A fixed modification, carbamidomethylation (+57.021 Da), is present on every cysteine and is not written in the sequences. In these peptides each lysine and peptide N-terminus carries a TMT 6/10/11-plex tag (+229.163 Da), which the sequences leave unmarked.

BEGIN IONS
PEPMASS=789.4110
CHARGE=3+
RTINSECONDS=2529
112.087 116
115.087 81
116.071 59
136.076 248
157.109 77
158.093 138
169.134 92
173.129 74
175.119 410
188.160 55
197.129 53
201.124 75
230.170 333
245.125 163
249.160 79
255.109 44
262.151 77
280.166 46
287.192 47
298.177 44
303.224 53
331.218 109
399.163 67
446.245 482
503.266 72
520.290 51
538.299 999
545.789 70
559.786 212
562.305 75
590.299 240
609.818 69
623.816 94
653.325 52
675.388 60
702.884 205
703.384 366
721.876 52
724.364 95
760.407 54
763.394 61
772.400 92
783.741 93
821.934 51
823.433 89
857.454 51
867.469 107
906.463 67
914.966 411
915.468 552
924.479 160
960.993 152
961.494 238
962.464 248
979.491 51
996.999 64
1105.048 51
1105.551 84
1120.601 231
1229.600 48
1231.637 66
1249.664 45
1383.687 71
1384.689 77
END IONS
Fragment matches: 175.119 y1 +R, 262.151 y2 +S, 538.299 y4 +YI, 653.325 y5 +D, 724.364 y6 +A, 823.433 y7 +V, 924.479 y8 +T, 1120.601 y10 +PV, 702.884 y12++ +RQ, 960.993 y18++, 331.218 b1 +T, 446.245 b2 +D, 503.266 b3 +G, 590.299 b4 +S, 703.384 b5 +I, 962.464 b8 +SGD, 559.786 b9++ +R, 623.816 b10++ +Q, 721.876 b12++ +PV, 772.400 b13++ +T, 821.934 b14++ +V, 857.454 b15++ +A, 914.966 b16++ +D, 157.109 y1-H2O, 158.093 y1-NH3, 245.125 y2-NH3, 520.290 y4-H2O, 906.463 y8-H2O, 1231.637 y11-NH3, 1229.600 b10-NH3, 763.394 b13-H2O++, 303.224 a1, 562.305 a4, 675.388 a5, 783.741 p-NH3+++, 169.134 PV-CO internal, 173.129 SI-CO internal, 197.129 PV internal, 201.124 SI internal, 280.166 PVT-H2O internal, 298.177 PVT internal, 112.087 Imm-R-NH3, 136.076 Imm-Y, 230.170 tag ion, 915.468 b16++ isotope, 961.494 y18++ isotope
Leading candidate: TDGSISGDRQPVTVADYISR - 0.99
Modifications: only the fixed ones
Chemical formula: C97[13C]4H165N28[15N]O36
Theoretical neutral mass: 2365.2077 Da
Precursor error: +1.5 ppm
Cleavages seen: 15 of 19
Species: Mus musculus
Neutral mass: 2365.211 Da
Order not fixed by the main ion series: S6-D8, P11-V12, Y17-I18

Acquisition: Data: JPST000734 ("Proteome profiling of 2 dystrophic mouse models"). Sampled organism(s): Mus musculus. Sample details: strain: C57BL/6 background; material: tibialis anterior muscle; health: mixed: healthy and Duchenne muscular dystrophy models; time: 16 weeks of age; multiplexed genotypes: wild type, mdx, mdx52 (3 mice each); fraction: IEF fraction 30. enzyme=trypsin. Setup: Q Exactive, HCD.